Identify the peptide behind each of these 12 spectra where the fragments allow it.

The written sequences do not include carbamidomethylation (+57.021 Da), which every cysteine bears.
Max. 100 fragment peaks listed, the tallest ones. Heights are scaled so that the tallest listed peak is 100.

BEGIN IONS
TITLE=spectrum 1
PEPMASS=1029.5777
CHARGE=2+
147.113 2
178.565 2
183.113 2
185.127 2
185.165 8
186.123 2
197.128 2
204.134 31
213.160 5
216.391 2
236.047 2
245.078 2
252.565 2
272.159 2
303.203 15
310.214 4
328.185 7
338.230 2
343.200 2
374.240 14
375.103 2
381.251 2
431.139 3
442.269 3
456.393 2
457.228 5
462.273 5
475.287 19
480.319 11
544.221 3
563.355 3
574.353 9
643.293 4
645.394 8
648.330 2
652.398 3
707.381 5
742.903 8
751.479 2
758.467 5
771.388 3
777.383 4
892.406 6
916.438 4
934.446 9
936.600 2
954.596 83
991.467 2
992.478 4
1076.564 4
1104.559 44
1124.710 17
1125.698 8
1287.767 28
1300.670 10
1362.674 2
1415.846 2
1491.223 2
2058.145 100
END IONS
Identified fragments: {"147.113": "y1+ +K", "204.134": "y2+ +G", "303.203": "y3+ +V", "374.240": "y4+ +A", "475.287": "y5+ +T", "574.353": "y6+ +V", "645.394": "y7+ +A", "758.467": "y8+ +L", "954.596": "y10+ +PV", "1124.710": "y12+ +GI", "1287.767": "y13+ +Y", "1415.846": "y14+ +K", "213.160": "b2+ +LV", "328.185": "b3+ +D", "457.228": "b4+ +E", "643.293": "b6+ +GE", "771.388": "b7+ +K", "934.446": "b8+ +Y", "991.467": "b9+ +G", "1104.559": "b10+ +I", "1300.670": "b12+ +PV", "707.381": "b13++ +L", "742.903": "b14++ +A", "186.123": "y2-H2O+", "936.600": "y10-H2O+", "916.438": "b8-H2O+", "185.165": "a2+", "1076.564": "a10+", "2058.145": "p+", "185.127": "internal LA", "197.128": "internal PV", "245.078": "internal DE", "272.159": "internal AVT", "310.214": "internal IPV", "381.251": "internal PVLA", "431.139": "internal DEGE", "462.273": "internal KYGI", "480.319": "internal PVLAV"}
Leading candidate: LVDEGEKYGIPVLAVTAVGK (secure)

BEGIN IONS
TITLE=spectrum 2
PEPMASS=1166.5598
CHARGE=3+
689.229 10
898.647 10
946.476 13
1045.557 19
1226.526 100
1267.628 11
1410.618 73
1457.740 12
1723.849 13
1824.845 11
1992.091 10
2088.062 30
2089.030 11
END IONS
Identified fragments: {"1045.557": "y10+", "1723.849": "y16+", "2088.062": "y20+", "1226.526": "b13+", "1410.618": "b15+ +PS"}
Leading candidate: RSSSSSSSSSASQPSPPAVTFSDDLVDNLASITGR (uncertain)

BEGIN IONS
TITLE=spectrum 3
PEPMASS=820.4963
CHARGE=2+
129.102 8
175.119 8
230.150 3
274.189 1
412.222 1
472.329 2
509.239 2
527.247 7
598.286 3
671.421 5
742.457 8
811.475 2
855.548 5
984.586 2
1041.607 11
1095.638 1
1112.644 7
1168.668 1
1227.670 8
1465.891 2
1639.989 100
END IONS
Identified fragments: {"175.119": "y1+ +R", "472.329": "y4+ +IAL", "1112.644": "y10+", "1168.668": "b11+", "1465.891": "b14+ +IAL", "1095.638": "y10-NH3+", "811.475": "p-H2O++", "1639.989": "p+"}
Leading candidate: ITSILIANRGEIALR (uncertain)

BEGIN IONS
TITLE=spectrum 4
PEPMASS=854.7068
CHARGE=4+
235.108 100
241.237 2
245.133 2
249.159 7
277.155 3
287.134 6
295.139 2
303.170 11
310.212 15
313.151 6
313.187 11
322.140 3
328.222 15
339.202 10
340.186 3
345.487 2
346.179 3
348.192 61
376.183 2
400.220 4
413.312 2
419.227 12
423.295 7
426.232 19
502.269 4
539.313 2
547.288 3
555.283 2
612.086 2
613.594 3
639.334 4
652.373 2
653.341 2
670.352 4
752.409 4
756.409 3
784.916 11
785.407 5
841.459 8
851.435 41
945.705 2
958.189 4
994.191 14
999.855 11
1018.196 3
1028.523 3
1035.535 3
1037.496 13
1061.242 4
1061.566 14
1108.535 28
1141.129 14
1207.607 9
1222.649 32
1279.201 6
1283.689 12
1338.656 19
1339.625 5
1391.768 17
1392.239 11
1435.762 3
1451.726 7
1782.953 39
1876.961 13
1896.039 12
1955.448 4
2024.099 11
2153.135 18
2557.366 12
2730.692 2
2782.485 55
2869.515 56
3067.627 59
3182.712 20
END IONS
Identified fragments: {"639.334": "y5+", "752.409": "y6+ +I", "1028.523": "y8+ +FE", "1283.689": "y10+ +RV", "756.409": "y12++ +LD", "784.916": "y13++ +G", "841.459": "y14++ +L", "1782.953": "y15+ +T", "1896.039": "y16+ +L", "2024.099": "y17+ +Q", "2153.135": "y18+ +E", "1141.129": "y19++ +K", "1222.649": "y20++ +Y", "2557.366": "y21+ +L", "1279.201": "y21++", "2782.485": "y23+ +PQ", "1391.768": "y23++", "2869.515": "y24+ +S", "999.855": "y25+++ +Q", "1061.242": "y27+++ +LA", "235.108": "b2+ +AY", "348.192": "b3+ +L", "419.227": "b4+ +A", "547.288": "b5+ +Q", "249.159": "internal YL-CO", "277.155": "internal YL", "287.134": "internal AQS", "295.139": "internal QSP-H2O", "310.212": "internal LTL-H2O", "313.151": "internal QSP", "313.187": "internal LAQ", "328.222": "internal LTL", "339.202": "internal PQL", "400.220": "internal LAQS", "426.232": "internal SPQL", "502.269": "internal PQLY"}
Leading candidate: AYLAQSPQLYKEQLTLGLDRVFEIGPYFR (secure)

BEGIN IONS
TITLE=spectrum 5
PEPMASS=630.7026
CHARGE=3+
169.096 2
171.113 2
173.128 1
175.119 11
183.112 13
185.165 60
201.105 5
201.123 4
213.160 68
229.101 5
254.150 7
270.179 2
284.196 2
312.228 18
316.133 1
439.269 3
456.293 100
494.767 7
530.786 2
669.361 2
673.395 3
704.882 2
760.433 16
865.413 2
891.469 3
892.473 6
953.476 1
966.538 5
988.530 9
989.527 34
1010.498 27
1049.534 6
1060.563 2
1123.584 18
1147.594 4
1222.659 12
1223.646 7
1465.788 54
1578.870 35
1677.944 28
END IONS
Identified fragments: {"175.119": "y1+ +R", "456.293": "y4+ +PAL", "966.538": "y9+", "669.361": "y12++ +TNR", "704.882": "y13++ +A", "1465.788": "y14+ +G", "1578.870": "y15+ +I", "1677.944": "y16+ +V", "213.160": "b2+ +LV", "312.228": "b3+ +V", "439.269": "y4-NH3+", "185.165": "a2+", "169.096": "internal PA", "171.113": "internal IG", "270.179": "internal VIG"}
Leading candidate: LVVIGATNRPNAIDPALR (probable)

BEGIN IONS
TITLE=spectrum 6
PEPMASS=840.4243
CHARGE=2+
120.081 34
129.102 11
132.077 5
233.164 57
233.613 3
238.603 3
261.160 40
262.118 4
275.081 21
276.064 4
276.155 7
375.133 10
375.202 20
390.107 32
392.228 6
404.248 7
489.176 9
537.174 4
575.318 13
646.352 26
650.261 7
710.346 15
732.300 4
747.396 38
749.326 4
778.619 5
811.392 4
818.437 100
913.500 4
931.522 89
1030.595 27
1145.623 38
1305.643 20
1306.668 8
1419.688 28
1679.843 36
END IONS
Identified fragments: {"276.155": "y2+ +EK", "404.248": "y3+ +K", "575.318": "y5+ +GN", "646.352": "y6+ +A", "747.396": "y7+ +T", "818.437": "y8+ +A", "931.522": "y9+ +I", "1030.595": "y10+ +V", "1145.623": "y11+ +D", "1305.643": "y12+ +C", "1419.688": "y13+ +N", "710.346": "y13++", "261.160": "b2+ +LF", "375.202": "b3+ +N", "650.261": "b5+ +CD", "749.326": "b6+ +V", "129.102": "y1-H2O+", "913.500": "y9-H2O+", "732.300": "b6-NH3+", "233.164": "a2+", "1679.843": "p+", "262.118": "internal FN", "275.081": "internal NC", "276.064": "internal CD", "375.133": "internal CDV", "390.107": "internal NCD", "489.176": "internal NCDV", "537.174": "internal FNCD", "120.081": "imm F"}
Leading candidate: LFNCDVIATAGNKEK (secure)

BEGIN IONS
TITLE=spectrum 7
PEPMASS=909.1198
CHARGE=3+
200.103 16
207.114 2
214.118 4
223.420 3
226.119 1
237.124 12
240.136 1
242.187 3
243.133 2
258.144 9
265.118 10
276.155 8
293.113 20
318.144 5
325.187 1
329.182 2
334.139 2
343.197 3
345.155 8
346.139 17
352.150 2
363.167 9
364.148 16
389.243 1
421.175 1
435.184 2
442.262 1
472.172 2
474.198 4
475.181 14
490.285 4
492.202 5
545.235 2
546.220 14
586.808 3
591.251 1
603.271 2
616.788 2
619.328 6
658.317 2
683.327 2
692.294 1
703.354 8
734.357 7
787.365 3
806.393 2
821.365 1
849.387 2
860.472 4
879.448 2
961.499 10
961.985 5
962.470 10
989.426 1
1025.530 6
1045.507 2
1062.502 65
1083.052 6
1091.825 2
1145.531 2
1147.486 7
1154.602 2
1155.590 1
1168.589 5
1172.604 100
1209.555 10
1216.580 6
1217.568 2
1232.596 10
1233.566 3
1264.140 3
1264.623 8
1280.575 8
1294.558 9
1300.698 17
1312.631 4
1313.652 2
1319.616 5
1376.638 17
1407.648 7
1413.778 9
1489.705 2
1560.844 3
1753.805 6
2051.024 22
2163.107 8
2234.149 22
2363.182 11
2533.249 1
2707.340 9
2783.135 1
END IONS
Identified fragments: {"276.155": "y2+ +EK", "389.243": "y3+ +I", "490.285": "y4+ +T", "619.328": "y5+ +E", "734.357": "y6+ +D", "849.387": "y7+ +D", "962.470": "y8+ +L", "1172.604": "y10+ +PI", "586.808": "y10++", "1300.698": "y11+ +K", "1413.778": "y12+ +L", "1560.844": "y13+ +F", "1025.530": "y18++", "2163.107": "y19+ +L", "2234.149": "y20+ +A", "2363.182": "y21+ +E", "200.103": "b2+ +QA", "363.167": "b3+ +Y", "492.202": "b4+ +E", "258.144": "y2-H2O+", "1154.602": "y10-H2O+", "1155.590": "y10-NH3+", "345.155": "b3-H2O+", "346.139": "b3-NH3+", "474.198": "b4-H2O+", "475.181": "b4-NH3+", "545.235": "b5-H2O+", "546.220": "b5-NH3+", "658.317": "b6-H2O+", "787.365": "b7-H2O+", "989.426": "b9-H2O+", "1147.486": "b11-H2O+", "1294.558": "b12-H2O+", "1407.648": "b13-H2O+", "1045.507": "b19-NH3++", "1216.580": "b22-H2O++", "242.187": "internal LK", "243.133": "internal LE", "265.118": "internal YE-CO", "293.113": "internal YE", "364.148": "internal AYE", "435.184": "internal AYEA", "683.327": "internal PILDDE"}
Leading candidate: QAYEALESDSAFLKPILDDETIEK (secure)

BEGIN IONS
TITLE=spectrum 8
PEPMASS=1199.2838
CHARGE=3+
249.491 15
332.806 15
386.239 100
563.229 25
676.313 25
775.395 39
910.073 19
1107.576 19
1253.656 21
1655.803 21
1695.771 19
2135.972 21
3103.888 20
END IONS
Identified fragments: {"386.239": "y4+", "1107.576": "y10+", "1253.656": "y24++", "563.229": "b5+", "676.313": "b6+ +L"}
Leading candidate: GMDKMLVDSLGDVTITNDGATILKEIDVQHPAAK (uncertain)

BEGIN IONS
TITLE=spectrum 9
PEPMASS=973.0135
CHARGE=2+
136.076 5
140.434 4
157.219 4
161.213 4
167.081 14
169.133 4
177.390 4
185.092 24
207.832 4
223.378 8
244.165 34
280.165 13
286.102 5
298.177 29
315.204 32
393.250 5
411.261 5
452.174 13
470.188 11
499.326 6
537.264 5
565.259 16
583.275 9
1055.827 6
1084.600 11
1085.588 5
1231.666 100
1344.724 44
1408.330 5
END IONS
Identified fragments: {"244.165": "y2+ +PK", "315.204": "y3+ +A", "499.326": "y5+ +AI", "1084.600": "y10+", "1231.666": "y11+ +F", "1344.724": "y12+ +I", "298.177": "y3-NH3+", "411.261": "y4-NH3+", "286.102": "b3-H2O+", "470.188": "b5-H2O+", "583.275": "b6-H2O+", "167.081": "internal SP-H2O", "185.092": "internal SP"}
Leading candidate: ESSPSIIFIDEIDAIAPK (probable)

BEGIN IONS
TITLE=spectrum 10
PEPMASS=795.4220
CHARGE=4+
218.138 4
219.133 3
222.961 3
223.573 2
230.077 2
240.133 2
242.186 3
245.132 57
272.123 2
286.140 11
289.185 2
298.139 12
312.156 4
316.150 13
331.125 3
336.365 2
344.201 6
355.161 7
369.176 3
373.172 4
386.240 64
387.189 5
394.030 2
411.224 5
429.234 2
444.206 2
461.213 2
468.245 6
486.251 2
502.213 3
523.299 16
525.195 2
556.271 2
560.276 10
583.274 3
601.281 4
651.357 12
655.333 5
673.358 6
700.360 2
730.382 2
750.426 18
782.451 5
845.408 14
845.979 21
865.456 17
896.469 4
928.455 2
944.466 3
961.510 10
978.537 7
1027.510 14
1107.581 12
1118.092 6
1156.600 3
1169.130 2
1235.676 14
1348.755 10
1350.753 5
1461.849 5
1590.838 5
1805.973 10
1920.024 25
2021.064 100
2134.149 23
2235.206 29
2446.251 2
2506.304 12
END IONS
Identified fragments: {"289.185": "y3+ +AAK", "386.240": "y4+ +P", "523.299": "y5+ +H", "651.357": "y6+ +Q", "750.426": "y7+ +V", "865.456": "y8+ +D", "978.537": "y9+ +I", "1107.581": "y10+ +E", "1235.676": "y11+ +K", "1348.755": "y12+ +L", "1461.849": "y13+ +I", "845.979": "y16++ +GAT", "1805.973": "y17+ +D", "1920.024": "y18+ +N", "2021.064": "y19+ +T", "2134.149": "y20+ +I", "2235.206": "y21+ +T", "1118.092": "y21++", "2506.304": "y24+ +GDV", "245.132": "b2+ +ML", "344.201": "b3+ +V", "560.276": "b5+ +DT", "673.358": "b6+ +L", "730.382": "b7+ +G", "845.408": "b8+ +D", "961.510": "y9-NH3+", "1027.510": "b10-H2O+", "230.077": "internal ND", "240.133": "internal PAA", "242.186": "internal LK", "272.123": "internal GDV", "286.140": "internal LGD", "298.139": "internal VDT-H2O", "316.150": "internal VDT", "331.125": "internal TND", "373.172": "internal GDVT", "387.189": "internal DTLG", "429.234": "internal LVDT", "444.206": "internal ITND"}
Leading candidate: MLVDTLGDVTITNDGATILKEIDVQHPAAK (secure)

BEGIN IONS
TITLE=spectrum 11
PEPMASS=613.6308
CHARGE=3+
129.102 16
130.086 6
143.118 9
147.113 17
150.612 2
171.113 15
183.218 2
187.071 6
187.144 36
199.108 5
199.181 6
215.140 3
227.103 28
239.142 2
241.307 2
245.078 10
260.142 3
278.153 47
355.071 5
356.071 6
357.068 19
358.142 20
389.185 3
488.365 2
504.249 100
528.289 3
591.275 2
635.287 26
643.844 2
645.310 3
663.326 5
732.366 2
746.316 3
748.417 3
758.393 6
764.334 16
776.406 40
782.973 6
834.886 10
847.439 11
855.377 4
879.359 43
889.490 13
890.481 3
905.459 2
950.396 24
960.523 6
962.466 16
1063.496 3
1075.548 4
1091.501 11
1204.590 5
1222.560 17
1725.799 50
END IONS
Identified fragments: {"147.113": "y1+ +K", "278.153": "y2+ +M", "504.249": "y4+ +PE", "635.287": "y5+ +M", "764.334": "y6+ +E", "879.359": "y7+ +D", "950.396": "y8+ +A", "834.886": "y14++", "1725.799": "y15+ +G", "171.113": "b2+ +IG", "528.289": "b5+ +NSR", "776.406": "b7+ +FT", "889.490": "b8+ +L", "960.523": "b9+ +A", "1075.548": "b10+ +D", "1204.590": "b11+ +E", "129.102": "y1-H2O+", "130.086": "y1-NH3+", "260.142": "y2-H2O+", "389.185": "y3-H2O+", "746.316": "y6-H2O+", "758.393": "b7-H2O+", "143.118": "a2+", "187.071": "internal AD", "187.144": "internal TL-CO", "199.108": "internal PE-CO", "215.140": "internal TL", "227.103": "internal PE", "245.078": "internal DE", "358.142": "internal EMP"}
Leading candidate: IGNSRFTLADEMPEMK (secure)

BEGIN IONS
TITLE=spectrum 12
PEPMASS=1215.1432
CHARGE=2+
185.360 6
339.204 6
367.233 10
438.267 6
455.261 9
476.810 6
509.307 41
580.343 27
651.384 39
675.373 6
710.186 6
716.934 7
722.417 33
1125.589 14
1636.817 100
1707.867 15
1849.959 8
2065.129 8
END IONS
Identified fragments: {"1125.589": "y12+", "1636.817": "y19+", "1707.867": "y20+ +A", "1849.959": "y22+ +AA", "339.204": "b4+", "509.307": "b6+ +AV", "580.343": "b7+ +A", "651.384": "b8+ +A", "722.417": "b9+ +A", "367.233": "internal PVAV"}
Leading candidate: AAPVAVAAAAPAGGASAPAGGAAPAKEEK (probable)

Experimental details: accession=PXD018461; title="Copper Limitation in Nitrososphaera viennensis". The origin of the sample is Nitrososphaera viennensis EN76. The study examines how the soil ammonia-oxidizing archaeon Nitrososphaera viennensis responds to copper limitation induced by the chelator TETA. Transcriptomics compared copper-limited and copper-replete cultures. Proteomics covered only two copper-limited cultures harvested on day 13, with no control proteomes. Proteolysis was carried out with trypsin. The spectra were recorded on Q Exactive Plus. Processing: isotope clusters collapsed and converted to charge 1; other peaks left as measured.